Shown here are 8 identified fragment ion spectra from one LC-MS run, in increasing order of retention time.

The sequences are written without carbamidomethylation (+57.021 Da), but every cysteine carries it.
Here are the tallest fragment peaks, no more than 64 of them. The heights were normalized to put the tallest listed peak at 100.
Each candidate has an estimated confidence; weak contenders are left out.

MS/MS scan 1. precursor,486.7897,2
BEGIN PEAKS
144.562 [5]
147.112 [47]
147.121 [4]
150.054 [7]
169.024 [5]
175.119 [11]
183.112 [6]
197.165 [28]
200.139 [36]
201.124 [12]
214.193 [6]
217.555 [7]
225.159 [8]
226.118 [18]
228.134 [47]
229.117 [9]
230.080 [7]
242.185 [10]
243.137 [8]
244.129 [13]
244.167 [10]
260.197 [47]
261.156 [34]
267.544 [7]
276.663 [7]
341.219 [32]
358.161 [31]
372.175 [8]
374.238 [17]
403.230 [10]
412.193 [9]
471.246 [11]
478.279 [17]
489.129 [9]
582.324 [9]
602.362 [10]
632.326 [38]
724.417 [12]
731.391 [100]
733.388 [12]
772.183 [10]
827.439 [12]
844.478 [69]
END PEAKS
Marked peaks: {"147.112": "y1 +K", "261.156": "y2 +N", "374.238": "y3 +L", "632.326": "y5 +EE", "731.391": "y6 +V", "844.478": "y7 +I", "242.185": "b2 +KI", "244.129": "y2-NH3", "243.137": "y4-H2O^2+", "225.159": "b2-NH3", "214.193": "a2", "478.279": "precursor-NH3^2+", "200.139": "LN-CO internal", "201.124": "VE-CO internal", "228.134": "LN internal", "229.117": "VE internal", "358.161": "VEE internal", "372.175": "EEL internal", "471.246": "IVEE internal"}
Candidate sequences:
#1 KIVEELNK - 99%
Mods: none
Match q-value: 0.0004

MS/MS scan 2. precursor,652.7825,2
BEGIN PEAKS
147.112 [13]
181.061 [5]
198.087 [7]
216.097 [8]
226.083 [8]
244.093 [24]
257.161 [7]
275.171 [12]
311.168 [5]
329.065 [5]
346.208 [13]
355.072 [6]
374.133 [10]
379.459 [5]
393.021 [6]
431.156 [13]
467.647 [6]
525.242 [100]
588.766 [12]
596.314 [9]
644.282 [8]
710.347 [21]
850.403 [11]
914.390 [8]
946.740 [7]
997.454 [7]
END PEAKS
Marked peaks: {"147.112": "y1 +K", "275.171": "y2 +Q", "346.208": "y3 +A", "710.347": "y6 +NSY", "244.093": "b2 +QD", "257.161": "y2-H2O", "850.403": "y8-CH4SO", "226.083": "b2-H2O", "374.133": "b3-NH3", "431.156": "b4-NH3", "216.097": "a2"}
Candidate sequences:
#1 QDFGM[Oxidation]NSYAQK - 99%
Mods: oxidation on M5
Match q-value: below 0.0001

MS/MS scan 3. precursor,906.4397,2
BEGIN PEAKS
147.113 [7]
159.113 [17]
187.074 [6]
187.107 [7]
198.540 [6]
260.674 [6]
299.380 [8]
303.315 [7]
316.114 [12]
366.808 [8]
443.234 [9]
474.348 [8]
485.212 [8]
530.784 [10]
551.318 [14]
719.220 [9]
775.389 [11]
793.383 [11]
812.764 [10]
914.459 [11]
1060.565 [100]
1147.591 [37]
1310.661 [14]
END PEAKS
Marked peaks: {"147.113": "y1 +K", "551.318": "y4 +YQI", "1060.565": "y9", "530.784": "y9^2+", "1147.591": "y10 +S", "1310.661": "y11 +Y", "187.107": "b2 +SV", "159.113": "a2", "316.114": "EGE internal"}
Candidate sequences:
#1 SVEGEYSPPSEVYQIK - 90%
Mods: none
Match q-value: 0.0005

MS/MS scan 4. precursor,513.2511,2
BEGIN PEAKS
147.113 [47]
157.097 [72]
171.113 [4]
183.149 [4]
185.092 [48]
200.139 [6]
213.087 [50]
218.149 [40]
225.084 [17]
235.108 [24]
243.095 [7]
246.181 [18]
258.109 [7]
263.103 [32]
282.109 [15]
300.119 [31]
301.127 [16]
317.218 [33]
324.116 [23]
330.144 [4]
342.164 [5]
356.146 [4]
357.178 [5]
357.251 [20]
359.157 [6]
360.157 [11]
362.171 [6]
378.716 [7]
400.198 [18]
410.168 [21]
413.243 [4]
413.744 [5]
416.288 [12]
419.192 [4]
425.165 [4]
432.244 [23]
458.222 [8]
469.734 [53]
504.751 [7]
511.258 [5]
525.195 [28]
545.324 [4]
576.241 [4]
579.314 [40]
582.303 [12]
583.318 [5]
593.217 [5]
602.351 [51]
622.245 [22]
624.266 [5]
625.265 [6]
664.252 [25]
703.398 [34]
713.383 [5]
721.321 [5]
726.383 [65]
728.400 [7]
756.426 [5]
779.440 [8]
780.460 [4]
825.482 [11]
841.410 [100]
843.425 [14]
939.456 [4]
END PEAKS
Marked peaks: {"147.113": "y1 +K", "218.149": "y2 +A", "317.218": "y3 +V", "432.244": "y4 +D", "579.314": "y5 +F", "726.383": "y6 +F", "841.410": "y7 +D", "469.734": "y8^2+ +P", "185.092": "b2 +SP", "300.119": "b3 +D", "200.139": "y2-H2O", "282.109": "b3-H2O", "576.241": "b5-H2O", "157.097": "a2", "171.113": "VA internal", "213.087": "PD internal", "235.108": "DF-CO internal", "263.103": "DF internal", "360.157": "PDF internal", "362.171": "FDV internal", "410.168": "DFF internal", "525.195": "DFFD internal", "721.321": "PDFFDV internal"}
Candidate sequences:
#1 SPDFFDVAK - 99%
Mods: none
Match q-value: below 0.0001

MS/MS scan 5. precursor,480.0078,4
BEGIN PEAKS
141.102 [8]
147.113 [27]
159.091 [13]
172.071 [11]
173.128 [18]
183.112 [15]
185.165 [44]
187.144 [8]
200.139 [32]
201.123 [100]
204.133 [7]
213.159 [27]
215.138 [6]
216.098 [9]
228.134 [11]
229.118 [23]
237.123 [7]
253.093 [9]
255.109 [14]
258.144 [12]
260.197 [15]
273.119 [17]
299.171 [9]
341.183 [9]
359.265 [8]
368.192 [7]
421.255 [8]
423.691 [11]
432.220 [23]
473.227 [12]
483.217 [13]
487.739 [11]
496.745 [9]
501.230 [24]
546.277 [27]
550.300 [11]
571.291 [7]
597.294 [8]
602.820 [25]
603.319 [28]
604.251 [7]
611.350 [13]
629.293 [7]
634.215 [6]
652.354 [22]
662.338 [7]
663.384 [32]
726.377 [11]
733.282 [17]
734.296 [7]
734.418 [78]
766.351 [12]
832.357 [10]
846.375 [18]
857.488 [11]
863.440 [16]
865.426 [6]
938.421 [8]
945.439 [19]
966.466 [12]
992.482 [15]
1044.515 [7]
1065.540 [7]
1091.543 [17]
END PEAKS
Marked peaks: {"147.113": "y1 +K", "260.197": "y2 +I", "359.265": "y3 +V", "611.350": "y5 +HD", "726.377": "y6 +D", "863.440": "y7 +H", "432.220": "y7^2+", "992.482": "y8 +E", "496.745": "y8^2+", "1091.543": "y9 +V", "546.277": "y9^2+", "602.820": "y10^2+ +I", "652.354": "y11^2+ +V", "229.118": "b2 +DL", "501.230": "b5 +GNT", "487.739": "y8-H2O^2+", "483.217": "b5-H2O", "201.123": "a2", "258.144": "a3", "255.109": "GNT-H2O internal", "273.119": "GNT internal", "603.319": "y10^2+ M+1"}
Candidate sequences:
#1 DLGNTLVIVEHDHDVIK - 99%
Mods: none
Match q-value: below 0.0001
Another precursor seems to contribute: ISGLVTVHFGYDK, 3+, precursor 479.26. Ions: y5 629.293, y6 766.351, y8 966.466, y9 1065.540

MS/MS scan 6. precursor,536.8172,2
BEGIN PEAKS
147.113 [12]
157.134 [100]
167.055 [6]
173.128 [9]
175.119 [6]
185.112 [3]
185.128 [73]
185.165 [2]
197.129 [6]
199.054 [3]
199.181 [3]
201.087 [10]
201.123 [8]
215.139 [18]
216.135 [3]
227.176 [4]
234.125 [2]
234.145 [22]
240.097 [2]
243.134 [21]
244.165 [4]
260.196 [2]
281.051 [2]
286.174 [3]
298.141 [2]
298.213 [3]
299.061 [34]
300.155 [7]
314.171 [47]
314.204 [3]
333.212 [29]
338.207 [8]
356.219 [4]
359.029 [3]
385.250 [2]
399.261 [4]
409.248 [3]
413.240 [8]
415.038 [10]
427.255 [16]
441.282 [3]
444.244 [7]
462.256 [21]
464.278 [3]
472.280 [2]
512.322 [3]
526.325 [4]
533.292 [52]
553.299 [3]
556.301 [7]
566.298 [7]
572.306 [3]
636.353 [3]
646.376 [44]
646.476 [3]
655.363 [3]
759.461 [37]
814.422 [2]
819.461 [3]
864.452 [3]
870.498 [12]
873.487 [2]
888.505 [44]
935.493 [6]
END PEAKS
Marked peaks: {"147.113": "y1 +K", "234.145": "y2 +S", "333.212": "y3 +V", "462.256": "y4 +E", "533.292": "y5 +A", "646.376": "y6 +L", "759.461": "y7 +L", "888.505": "y8 +E", "185.128": "b2 +AL", "314.171": "b3 +E", "427.255": "b4 +L", "216.135": "y2-H2O", "444.244": "y4-H2O", "870.498": "y8-H2O", "409.248": "b4-H2O", "157.134": "a2", "286.174": "a3", "399.261": "a4", "199.181": "LL-CO internal", "201.087": "AE internal", "215.139": "LE-CO internal", "227.176": "LL internal", "243.134": "LE internal", "298.213": "LLA internal", "300.155": "AEV internal", "338.207": "LEL-H2O internal", "356.219": "LEL internal", "413.240": "LAEV internal"}
Candidate sequences:
#1 ALELLAEVSK - 99%
Mods: none
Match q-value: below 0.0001
Another precursor seems to contribute: KGGVVAFVDAEHALDINYAR, 4+, precursor 537.03. Ions: y1 175.119, b5 441.282, b6 512.322, y7 864.452, b9 873.487, y8 935.493

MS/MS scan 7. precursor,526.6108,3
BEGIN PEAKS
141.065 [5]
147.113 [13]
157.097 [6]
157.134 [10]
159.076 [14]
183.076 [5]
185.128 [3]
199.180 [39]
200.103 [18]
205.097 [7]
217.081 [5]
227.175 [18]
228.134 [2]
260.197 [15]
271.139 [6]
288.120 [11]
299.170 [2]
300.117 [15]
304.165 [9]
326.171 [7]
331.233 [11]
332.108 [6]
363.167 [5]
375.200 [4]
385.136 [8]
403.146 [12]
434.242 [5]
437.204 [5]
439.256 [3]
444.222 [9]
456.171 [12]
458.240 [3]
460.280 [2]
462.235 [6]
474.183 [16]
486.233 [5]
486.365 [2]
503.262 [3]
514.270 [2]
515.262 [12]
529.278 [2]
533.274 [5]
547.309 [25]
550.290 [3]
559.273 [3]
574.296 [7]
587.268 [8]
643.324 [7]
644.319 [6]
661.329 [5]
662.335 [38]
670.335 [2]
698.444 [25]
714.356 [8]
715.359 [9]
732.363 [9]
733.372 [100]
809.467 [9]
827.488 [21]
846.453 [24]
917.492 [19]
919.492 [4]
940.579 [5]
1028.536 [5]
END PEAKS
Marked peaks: {"147.113": "y1 +K", "260.197": "y2 +I", "331.233": "y3 +A", "460.280": "y4 +E", "547.309": "y5 +S", "662.335": "y6 +D", "733.372": "y7 +A", "846.453": "y8 +I", "917.492": "y9 +A", "159.076": "b2 +GT", "363.167": "b4 +FG", "462.235": "b5 +V", "533.274": "b6 +A", "661.329": "b7 +Q", "732.363": "b8 +A", "644.319": "y6-H2O", "715.359": "y7-H2O", "514.270": "y10-H2O^2+", "550.290": "y11-NH3^2+", "141.065": "b2-H2O", "444.222": "b5-H2O", "515.262": "b6-H2O", "643.324": "b7-H2O", "714.356": "b8-H2O", "434.242": "a5", "157.097": "GV internal", "157.134": "AI-CO internal", "185.128": "AI internal", "200.103": "AQ internal", "205.097": "FG internal", "217.081": "SE internal", "228.134": "GVA internal", "271.139": "AQA internal", "288.120": "SEA internal", "299.170": "VAQ internal", "304.165": "FGV internal", "332.108": "DSE internal", "375.200": "FGVA internal", "403.146": "ADSE internal"}
Candidate sequences:
#1 GTFGVAQAIADSEAIK - 99%
Mods: none
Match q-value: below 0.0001

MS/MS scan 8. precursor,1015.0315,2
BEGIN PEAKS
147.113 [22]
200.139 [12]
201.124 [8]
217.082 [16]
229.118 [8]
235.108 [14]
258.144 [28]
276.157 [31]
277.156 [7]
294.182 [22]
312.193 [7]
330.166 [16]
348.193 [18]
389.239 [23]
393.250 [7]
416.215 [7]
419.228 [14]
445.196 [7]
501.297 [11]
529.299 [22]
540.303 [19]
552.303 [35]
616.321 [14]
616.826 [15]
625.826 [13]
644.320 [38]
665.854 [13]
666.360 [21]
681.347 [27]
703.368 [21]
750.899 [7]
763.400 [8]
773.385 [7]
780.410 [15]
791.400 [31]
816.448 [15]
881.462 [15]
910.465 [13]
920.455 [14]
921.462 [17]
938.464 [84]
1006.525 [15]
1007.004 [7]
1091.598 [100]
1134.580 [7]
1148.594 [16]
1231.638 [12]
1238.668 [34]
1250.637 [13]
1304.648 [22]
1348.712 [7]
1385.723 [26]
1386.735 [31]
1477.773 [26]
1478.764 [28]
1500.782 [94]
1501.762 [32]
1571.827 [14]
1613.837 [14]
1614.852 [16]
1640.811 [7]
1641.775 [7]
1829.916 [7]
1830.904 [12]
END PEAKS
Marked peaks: {"147.113": "y1 +K", "276.157": "y2 +E", "389.239": "y3 +I", "552.303": "y4 +Y", "681.347": "y5 +E", "780.410": "y6 +V", "881.462": "y7 +T", "1091.598": "y9 +PL", "1238.668": "y10 +F", "1385.723": "y11 +F", "1500.782": "y12 +D", "750.899": "y12^2+", "1613.837": "y13 +L", "1829.916": "y15 +SE", "200.139": "b2 +KA", "416.215": "b4 +SE", "529.299": "b5 +L", "644.320": "b6 +D", "791.400": "b7 +F", "938.464": "b8 +F", "1148.594": "b10 +PL", "1348.712": "b12 +TV", "1477.773": "b13 +E", "1640.811": "b14 +Y", "258.144": "y2-H2O", "763.400": "y6-NH3", "773.385": "b7-H2O", "920.455": "b8-H2O", "1231.638": "b11-H2O", "616.321": "b11-H2O^2+", "665.854": "b12-H2O^2+", "666.360": "b12-NH3^2+", "910.465": "a8", "1006.525": "precursor-NH3^2+", "201.124": "TV internal", "217.082": "SE internal", "229.118": "LD internal", "277.156": "YI internal", "294.182": "PLT-H2O internal", "312.193": "PLT internal", "330.166": "SEL internal", "445.196": "SELD internal", "540.303": "PLTVE internal", "703.368": "PLTVEY internal", "616.826": "b11-H2O^2+ M+1", "1386.735": "y11 M+1", "1478.764": "b13 M+1", "1614.852": "y13 M+1", "1830.904": "y15 M+1"}
Candidate sequences:
#1 KASELDFFPLTVEYIEK - 99%
Mods: none
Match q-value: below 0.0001

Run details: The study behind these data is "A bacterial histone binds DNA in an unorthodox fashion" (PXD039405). Recorded for this sample: organism: Bdellovibrio bacteriovorus; material: cells; extract: whole cell extract; method: Q Exactive, HCD, 120 min gradient. The peptides result from digestion with trypsin. How were the ions fragmented? By HCD.